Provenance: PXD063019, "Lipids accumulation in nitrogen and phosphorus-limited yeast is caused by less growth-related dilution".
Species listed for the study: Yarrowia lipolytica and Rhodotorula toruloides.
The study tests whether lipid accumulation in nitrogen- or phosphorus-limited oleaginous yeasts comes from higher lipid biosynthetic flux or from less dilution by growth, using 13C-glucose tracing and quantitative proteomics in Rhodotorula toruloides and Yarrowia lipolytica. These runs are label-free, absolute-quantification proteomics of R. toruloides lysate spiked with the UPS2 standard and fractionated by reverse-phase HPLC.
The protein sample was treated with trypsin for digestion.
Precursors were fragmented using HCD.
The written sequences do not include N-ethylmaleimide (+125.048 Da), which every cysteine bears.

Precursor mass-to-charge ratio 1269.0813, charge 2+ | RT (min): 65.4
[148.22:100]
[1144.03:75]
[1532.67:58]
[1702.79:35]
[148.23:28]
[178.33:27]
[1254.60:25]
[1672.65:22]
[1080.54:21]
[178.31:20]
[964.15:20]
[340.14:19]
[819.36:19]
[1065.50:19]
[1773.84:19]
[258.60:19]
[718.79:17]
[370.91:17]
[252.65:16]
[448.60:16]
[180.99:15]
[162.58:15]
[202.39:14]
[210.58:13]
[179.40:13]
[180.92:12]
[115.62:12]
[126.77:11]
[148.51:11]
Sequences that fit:
#1 YSPSVETAGIYDSSANLNQMAYR, probability 0.90
Mods: none | Elemental formula: C109H165N29O39S | Precursor mass error: -2.4 ppm | Matched intensity: 33% | Cleavages seen: 6 of 22 | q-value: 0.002 | Source protein: glucan 1,3-beta-glucosidase (FGENESH: predicted gene_4.41, A0A0K3C9I2) | Protein positions: 112-134 | Precursor neutral mass: 2536.148 Da | Order not fixed by the main ion series: Y1-S2, P3-T7, G9-I10, Y11-D12, A15-R23
What each peak is: 1080.54 [y9], 1144.03 [y21^2], 1254.60 [y11], 1532.67 [y13], 1702.79 [y15], 1773.84 [y16]